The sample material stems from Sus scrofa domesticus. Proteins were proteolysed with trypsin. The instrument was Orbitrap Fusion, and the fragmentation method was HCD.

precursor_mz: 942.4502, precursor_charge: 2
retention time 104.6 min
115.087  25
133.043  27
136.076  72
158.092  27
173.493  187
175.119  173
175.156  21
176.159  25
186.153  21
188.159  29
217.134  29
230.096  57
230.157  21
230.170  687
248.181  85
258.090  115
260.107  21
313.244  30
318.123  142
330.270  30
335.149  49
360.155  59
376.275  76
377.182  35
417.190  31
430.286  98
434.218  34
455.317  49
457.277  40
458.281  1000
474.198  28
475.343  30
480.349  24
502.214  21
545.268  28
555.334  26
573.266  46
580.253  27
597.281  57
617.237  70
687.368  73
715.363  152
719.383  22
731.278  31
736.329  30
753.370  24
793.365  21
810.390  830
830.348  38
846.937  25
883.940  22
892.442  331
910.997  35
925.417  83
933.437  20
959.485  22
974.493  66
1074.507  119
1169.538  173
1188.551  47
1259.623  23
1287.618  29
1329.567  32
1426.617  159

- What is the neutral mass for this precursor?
  First m/z − 1.00728, then × 2: 1882.886 Da.

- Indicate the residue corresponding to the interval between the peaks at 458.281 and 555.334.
  The two peaks differ by 97.053; this matches proline (P), residue mass 97.053.

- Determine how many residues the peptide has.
  Number of residues: 13.

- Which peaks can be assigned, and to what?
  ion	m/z
immonium C(cam)	133.043
immonium Y	136.076
y1-NH3	158.092
y1	175.119
internal PC[Carbamidomethyl]-CO	230.096
cleaved tag	230.170
internal PC[Carbamidomethyl]	258.090
internal VC[Carbamidomethyl]	260.107
y2-NH3	318.123
y2	335.149
internal PFD	360.155
internal GGVY	377.182
y3-NH3	417.190
a1	430.286
y3	434.218
b1	458.281
internal PFDGG	474.198
internal PC[Carbamidomethyl]PF	502.214
b2	555.334
internal PFDGGV	573.266
y4-NH3	580.253
y4	597.281
internal PC[Carbamidomethyl]PFD	617.237
a3	687.368
b3	715.363
y6	753.370
y7-NH3	793.365
y7	810.390
y8	925.417
precursor-H2O 2+	933.437
b5	959.485
b6	1074.507
y10	1169.538
b8	1188.551
a9	1259.623
b9	1287.618
y11	1329.567
y12	1426.617

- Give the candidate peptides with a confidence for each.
  [TMT6plex]-K[Succinyl]PC[Carbamidomethyl]PFDGGVYVC[Carbamidomethyl]R [90%]

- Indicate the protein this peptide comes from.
  Myosin-binding protein C, cardiac-type (A0A8D1JYK6), residues 1427 to 1439; number of other genes with the same peptide: 25.

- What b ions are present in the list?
  b1, b2, b3, b5, b6, b8 and b9.